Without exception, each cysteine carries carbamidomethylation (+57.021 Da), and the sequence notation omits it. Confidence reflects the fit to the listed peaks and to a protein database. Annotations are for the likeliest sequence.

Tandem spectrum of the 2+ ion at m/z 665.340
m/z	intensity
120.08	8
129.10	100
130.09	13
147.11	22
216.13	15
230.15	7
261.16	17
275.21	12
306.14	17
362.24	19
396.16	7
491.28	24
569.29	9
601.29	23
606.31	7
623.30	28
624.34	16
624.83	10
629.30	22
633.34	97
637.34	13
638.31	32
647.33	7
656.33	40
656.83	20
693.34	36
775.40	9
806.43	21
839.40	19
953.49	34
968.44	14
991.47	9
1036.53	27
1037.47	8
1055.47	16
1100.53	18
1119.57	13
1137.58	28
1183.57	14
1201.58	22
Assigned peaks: 129.10 y1-H2O | 633.34 parent-CH4SO++ | 656.33 parent-H2O++ | 693.34 y6 | 953.49 y8 | 1137.58 y10-CH4SO | 1036.53 y9-CH4SO | 491.28 y4 | 601.29 y10++ | 147.11 y1 | 1201.58 y10 | 806.43 y7 | 656.83 parent-NH3++ | 362.24 y3 | 839.40 b7 | 1100.53 y9 | 1055.47 b9 | 216.13 SK internal | 968.44 b8 | 1183.57 b10 | 637.34 b5 | 130.09 y1-NH3 | 1119.57 b10-CH4SO | 275.21 y2 | 991.47 b9-CH4SO | 569.29 y10-CH4SO++ | 775.40 b7-CH4SO | 1037.47 b9-H2O | 120.08 immonium F | 606.31 y5 | 396.16 TM(+15.99)F internal | 230.15 b2
Candidate peptides:
  KTM(+15.99)FISDESKK (very high, 99%)
Mods: oxidation on M3
Chemical formula: C57H96N14O20S
Backbone bonds with an ion: 10 of 10
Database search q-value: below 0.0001
Residues whose order the peaks leave open: none

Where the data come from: The analysed material came from Lathyrus oleraceus. Experimental condition: material: chloroplast membrane fraction; extract: sucrose gradient membrane fraction, in-gel tryptic digest. For digestion, trypsin was used. Source instrument: Orbitrap Eclipse.